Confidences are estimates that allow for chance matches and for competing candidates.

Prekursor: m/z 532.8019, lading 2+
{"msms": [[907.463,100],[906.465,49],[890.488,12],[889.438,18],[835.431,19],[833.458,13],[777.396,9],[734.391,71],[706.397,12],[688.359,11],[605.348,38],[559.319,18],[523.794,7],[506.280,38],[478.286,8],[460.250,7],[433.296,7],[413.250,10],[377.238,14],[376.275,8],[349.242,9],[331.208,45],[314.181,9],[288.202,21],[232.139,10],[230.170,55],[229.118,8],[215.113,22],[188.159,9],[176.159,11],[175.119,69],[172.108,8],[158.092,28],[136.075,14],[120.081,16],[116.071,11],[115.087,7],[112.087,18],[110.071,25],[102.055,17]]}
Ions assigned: E immonium (102.055), R-NH3 immonium (112.087), F immonium (120.081), y1-NH3 (158.092), y1 (175.119), y2-NH3 (215.113), internal EV (229.118), cleaved tag (230.170), y2 (232.139), y3-NH3 (314.181), y3 (331.208), a1 (349.242), b1 (377.238), y4 (460.250), a2 (478.286), b2 (506.280), p-H2O++ (523.794), y5 (559.319), b3 (605.348), y6 (688.359), a4 (706.397), b4 (734.391), b5 (833.458), b6 (890.488)
Proposed peptide: (+229.16)-FEVEVGR [confident]
Mods: a TMT 6/10/11-plex tag on the N-terminus | Error: +2.6 ppm | Share of listed intensity explained: 63% | Protein match: Uncharacterized protein (NEMVEDRAFT_v1g70038, A7S7J2) | Position in protein: 117-123 | Measured neutral mass: 1063.589 Da | Residues whose order the peaks leave open: none

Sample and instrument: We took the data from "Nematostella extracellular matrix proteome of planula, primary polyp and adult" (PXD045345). The sample derives from Nematostella vectensis. Experimental condition: material: decellularized mesoglea (extracellular matrix). The proteins underwent trypsin digestion. The instrument in this experiment was Q Exactive.